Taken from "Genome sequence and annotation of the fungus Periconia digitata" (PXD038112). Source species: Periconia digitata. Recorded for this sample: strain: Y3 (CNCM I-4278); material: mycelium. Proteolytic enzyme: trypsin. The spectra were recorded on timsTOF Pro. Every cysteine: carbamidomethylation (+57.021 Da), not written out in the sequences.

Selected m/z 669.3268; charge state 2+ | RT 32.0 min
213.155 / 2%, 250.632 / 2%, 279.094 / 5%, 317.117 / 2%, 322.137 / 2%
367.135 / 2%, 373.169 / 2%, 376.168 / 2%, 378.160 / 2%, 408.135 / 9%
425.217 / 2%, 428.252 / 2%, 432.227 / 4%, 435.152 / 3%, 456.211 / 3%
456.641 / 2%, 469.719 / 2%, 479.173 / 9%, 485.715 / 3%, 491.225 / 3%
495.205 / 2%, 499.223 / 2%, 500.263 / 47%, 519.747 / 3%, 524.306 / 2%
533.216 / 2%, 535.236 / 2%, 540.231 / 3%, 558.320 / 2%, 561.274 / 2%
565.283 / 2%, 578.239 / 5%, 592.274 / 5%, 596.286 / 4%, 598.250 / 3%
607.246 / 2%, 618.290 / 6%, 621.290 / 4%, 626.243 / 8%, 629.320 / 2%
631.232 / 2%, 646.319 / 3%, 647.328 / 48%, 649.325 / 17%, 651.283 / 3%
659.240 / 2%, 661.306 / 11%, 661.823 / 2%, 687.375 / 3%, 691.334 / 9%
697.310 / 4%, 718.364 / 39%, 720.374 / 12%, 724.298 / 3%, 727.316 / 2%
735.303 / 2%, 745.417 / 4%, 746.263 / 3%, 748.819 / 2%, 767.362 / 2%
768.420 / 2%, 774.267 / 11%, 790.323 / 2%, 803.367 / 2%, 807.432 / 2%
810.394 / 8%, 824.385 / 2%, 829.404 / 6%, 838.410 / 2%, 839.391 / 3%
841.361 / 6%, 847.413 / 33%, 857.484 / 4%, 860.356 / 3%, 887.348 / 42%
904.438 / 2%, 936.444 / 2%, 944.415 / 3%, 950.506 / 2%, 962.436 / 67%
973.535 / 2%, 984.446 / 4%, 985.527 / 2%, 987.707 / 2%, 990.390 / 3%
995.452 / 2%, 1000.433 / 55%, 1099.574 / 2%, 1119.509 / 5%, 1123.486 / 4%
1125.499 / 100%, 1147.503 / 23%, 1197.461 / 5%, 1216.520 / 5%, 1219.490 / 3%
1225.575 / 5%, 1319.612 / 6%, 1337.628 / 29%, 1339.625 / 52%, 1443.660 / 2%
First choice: LVYDEAFPMPR
Estimated probability: 99%
Close rivals: -
Formula: C62H92N14O17S; Species: Periconia digitata; Precursor neutral mass: 1336.639 Da
Assigned peaks:
y4	500.263
y5 +F	647.328
y6 +A	718.364
y7 +E	847.413
y8 +D	962.436
y9 +Y	1125.499
b6	691.334
b7 +F	838.410
y7-H2O	829.404
y8-H2O	944.415
int YD	279.094
int FPM	376.168
int YDEA	479.173